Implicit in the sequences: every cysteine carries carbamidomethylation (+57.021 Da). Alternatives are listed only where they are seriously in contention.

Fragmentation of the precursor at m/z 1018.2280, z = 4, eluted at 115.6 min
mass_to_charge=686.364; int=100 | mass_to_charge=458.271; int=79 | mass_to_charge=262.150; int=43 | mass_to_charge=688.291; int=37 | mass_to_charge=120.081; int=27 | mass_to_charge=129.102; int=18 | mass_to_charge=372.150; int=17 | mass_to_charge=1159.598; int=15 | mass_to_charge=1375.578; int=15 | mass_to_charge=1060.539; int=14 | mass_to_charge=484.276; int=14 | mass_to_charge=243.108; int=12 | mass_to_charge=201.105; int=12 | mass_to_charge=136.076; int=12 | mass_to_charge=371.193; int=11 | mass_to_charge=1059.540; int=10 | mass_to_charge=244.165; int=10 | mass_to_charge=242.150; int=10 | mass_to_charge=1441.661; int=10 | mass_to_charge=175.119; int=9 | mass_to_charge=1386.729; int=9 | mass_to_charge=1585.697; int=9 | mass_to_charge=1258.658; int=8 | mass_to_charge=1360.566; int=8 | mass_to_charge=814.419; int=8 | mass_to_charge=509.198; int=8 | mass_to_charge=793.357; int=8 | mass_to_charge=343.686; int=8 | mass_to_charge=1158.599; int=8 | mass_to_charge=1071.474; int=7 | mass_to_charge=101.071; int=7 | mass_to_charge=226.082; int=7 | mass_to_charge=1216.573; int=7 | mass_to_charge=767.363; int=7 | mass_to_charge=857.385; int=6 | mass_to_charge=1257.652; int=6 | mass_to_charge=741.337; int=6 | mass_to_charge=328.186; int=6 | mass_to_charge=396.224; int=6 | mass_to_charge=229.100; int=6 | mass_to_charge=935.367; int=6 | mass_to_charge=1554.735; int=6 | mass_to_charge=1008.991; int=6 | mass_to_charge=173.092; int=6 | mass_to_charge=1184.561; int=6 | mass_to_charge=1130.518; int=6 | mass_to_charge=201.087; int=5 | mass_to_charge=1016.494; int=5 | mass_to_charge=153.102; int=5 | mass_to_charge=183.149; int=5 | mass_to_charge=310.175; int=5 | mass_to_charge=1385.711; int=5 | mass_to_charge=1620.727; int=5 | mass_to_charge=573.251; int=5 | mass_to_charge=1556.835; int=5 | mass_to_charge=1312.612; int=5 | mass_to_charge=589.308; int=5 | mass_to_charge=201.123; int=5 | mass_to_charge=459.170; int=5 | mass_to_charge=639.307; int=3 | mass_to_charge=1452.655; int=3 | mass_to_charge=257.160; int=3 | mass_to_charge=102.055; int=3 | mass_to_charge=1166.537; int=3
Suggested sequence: QNEPGLQTEDVQKPPLQMDNSVFLDDDSNQPMPVSR isolated at M+1, probability 85%; else none of these, probability 15%
Modifications: none | Elemental formula: C171H270N48O63S2 | Intensity explained: 57% | Bonds covered: 13 of 35 | Residues whose order the peaks leave open: Q1-N2, P4-L6, T8-V22, F23-L24, D27-N29, P33-V34
Annotation: a1 = 101.071, imm. E = 102.055, imm. F = 120.081, y1 = 175.119, int. PM-CO = 201.105, b2-NH3 = 226.082, int. PM = 229.100, int. LQ = 242.150, b2 = 243.108, int. QK = 257.160, y2 = 262.150, y6^2+ = 343.686, b3 = 372.150, int. PGLQ = 396.224, y4 = 458.271, int. LDDD = 459.170, b5-NH3 = 509.198, y5 = 589.308, b6 = 639.307, y6 = 686.364, b7 = 767.363, y7 = 814.419, b18-NH3^2+ = 1008.991, y10 = 1130.518, b21-H2O^2+ = 1166.537, b22-NH3^2+ = 1216.573, y12 = 1360.566, y14 = 1620.727

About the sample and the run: Derived from Homo sapiens. The proteins had been digested by trypsin. Peptides were fragmented with HCD.